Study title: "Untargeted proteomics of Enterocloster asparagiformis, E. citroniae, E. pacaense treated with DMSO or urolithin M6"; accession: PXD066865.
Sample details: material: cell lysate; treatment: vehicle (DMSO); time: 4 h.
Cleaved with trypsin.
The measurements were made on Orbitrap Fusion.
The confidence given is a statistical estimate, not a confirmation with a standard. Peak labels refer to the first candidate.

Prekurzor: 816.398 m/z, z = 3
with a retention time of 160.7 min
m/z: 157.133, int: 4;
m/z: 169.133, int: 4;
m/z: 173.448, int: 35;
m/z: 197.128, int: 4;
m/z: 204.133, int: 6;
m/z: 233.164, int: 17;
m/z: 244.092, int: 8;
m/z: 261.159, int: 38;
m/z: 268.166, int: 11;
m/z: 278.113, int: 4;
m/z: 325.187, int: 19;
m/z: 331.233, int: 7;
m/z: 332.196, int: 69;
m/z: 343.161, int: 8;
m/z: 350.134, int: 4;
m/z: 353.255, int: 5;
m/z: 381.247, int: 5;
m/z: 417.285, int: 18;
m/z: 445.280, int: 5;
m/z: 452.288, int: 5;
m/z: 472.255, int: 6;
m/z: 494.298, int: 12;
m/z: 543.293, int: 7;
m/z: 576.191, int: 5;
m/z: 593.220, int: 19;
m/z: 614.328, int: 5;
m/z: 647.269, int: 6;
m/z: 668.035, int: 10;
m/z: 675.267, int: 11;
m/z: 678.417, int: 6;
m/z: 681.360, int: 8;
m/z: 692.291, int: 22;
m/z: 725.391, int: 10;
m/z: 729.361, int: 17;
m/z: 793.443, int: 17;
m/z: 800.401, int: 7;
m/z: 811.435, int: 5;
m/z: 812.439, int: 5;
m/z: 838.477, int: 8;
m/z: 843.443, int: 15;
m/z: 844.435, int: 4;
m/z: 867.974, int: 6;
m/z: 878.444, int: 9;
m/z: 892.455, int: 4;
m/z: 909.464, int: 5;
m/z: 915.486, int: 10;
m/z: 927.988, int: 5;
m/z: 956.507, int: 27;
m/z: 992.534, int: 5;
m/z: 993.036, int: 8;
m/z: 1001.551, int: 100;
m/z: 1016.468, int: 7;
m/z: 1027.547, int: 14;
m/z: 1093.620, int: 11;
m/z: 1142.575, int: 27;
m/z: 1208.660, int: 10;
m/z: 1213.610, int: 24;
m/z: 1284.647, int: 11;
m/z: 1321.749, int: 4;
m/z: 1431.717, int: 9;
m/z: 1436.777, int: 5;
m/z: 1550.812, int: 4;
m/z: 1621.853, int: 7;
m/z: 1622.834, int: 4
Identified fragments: 331.23 y3 +AIK, 494.30 y4 +Y, 678.42 y6 +AI, 793.44 y7 +D, 956.51 y8 +Y, 1027.55 y9 +A, 1142.58 y10 +D, 1213.61 y11 +A, 1284.65 y12 +A, 1431.72 y13 +F, 878.44 y16 2+ +PVQ, 927.99 y17 2+ +V, 350.13 b3 +DAY, 593.22 b5 +NE, 692.29 b6 +V, 1016.47 b9 +PVQ, 576.19 b5-NH3, 675.27 b6-NH3, 325.19 internal PVQ, 343.16 internal NEV, 472.26 internal PVQF, 543.29 internal PVQFA, 614.33 internal PVQFAA
Top hit: DAYNEVPVQFAADAYDAIYAIK, 50%; or DAYNEVPVQFAADAYDAIYALK, 50%
The sequence fits with Ile and with Leu.
Likely also present: IFAIPGLIANDIDAALIHEAAIGK [z=3] - 204.13 y2, 261.16 b2, 332.20 b3, 445.28 b4, 725.39 y7, 838.48 y8, 1208.66 y12, 1321.75 y13, 1436.78 y14, 1550.81 y15, 1621.85 y16